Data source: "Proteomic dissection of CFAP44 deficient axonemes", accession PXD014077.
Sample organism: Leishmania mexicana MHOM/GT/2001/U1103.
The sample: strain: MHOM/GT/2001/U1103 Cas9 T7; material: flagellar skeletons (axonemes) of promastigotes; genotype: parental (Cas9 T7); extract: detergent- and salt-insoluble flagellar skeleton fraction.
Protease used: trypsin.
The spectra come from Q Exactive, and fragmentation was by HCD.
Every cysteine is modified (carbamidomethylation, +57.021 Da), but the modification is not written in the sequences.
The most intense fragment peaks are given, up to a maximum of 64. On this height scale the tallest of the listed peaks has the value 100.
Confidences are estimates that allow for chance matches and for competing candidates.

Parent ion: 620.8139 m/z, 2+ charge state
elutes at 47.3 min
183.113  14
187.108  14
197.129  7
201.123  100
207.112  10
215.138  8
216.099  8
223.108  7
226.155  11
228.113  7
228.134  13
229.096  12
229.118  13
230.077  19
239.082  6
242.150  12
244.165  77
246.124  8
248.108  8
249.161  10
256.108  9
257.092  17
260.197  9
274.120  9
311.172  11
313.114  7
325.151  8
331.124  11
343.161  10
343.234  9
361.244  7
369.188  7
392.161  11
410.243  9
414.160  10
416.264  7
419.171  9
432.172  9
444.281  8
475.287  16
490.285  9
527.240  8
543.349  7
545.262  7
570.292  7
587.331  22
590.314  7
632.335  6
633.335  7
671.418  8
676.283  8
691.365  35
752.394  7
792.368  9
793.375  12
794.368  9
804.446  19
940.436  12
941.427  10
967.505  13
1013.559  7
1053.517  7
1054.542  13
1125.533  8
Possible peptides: {"WSYITDNTLK": 0.99}
Mods: none | Elemental formula: C57H85N13O18 | Calculated monoisotopic mass: 1239.6136 Da | Precursor error: -0.2 ppm | Matched intensity: 20% | Backbone bonds with an ion: 8 of 9 | Organism: Leishmania mexicana | Precursor neutral mass: 1239.613 Da | Stretches of unproven order: L9-K10
Assigned peaks:
183.113  14 = n/a
187.108  14 = n/a
197.129  7 = n/a
201.123  100 = n/a
207.112  10 = n/a
215.138  8 = n/a
216.099  8 = n/a
223.108  7 = n/a
226.155  11 = n/a
228.113  7 = n/a
228.134  13 = n/a
229.096  12 = n/a
229.118  13 = n/a
230.077  19 = n/a
239.082  6 = n/a
242.150  12 = n/a
244.165  77 = n/a
246.124  8 = a2
248.108  8 = n/a
249.161  10 = n/a
256.108  9 = b2-H2O
257.092  17 = n/a
260.197  9 = y2
274.120  9 = b2
311.172  11 = n/a
313.114  7 = n/a
325.151  8 = n/a
331.124  11 = n/a
343.161  10 = n/a
343.234  9 = y3-H2O
361.244  7 = y3
369.188  7 = n/a
392.161  11 = n/a
410.243  9 = n/a
414.160  10 = n/a
416.264  7 = n/a
419.171  9 = b3-H2O
432.172  9 = n/a
444.281  8 = n/a
475.287  16 = y4
490.285  9 = n/a
527.240  8 = n/a
543.349  7 = n/a
545.262  7 = n/a
570.292  7 = n/a
587.331  22 = n/a
590.314  7 = y5
632.335  6 = n/a
633.335  7 = n/a
671.418  8 = n/a
676.283  8 = n/a
691.365  35 = y6
752.394  7 = n/a
792.368  9 = n/a
793.375  12 = n/a
794.368  9 = n/a
804.446  19 = y7
940.436  12 = n/a
941.427  10 = n/a
967.505  13 = y8
1013.559  7 = n/a
1053.517  7 = n/a
1054.542  13 = y9
1125.533  8 = n/a
Another precursor seems to contribute: DLNNLQVTVPK [z=2] - b2 229.118, y2 244.165, b3 343.161, y4 444.281, y5 543.349, b5 570.292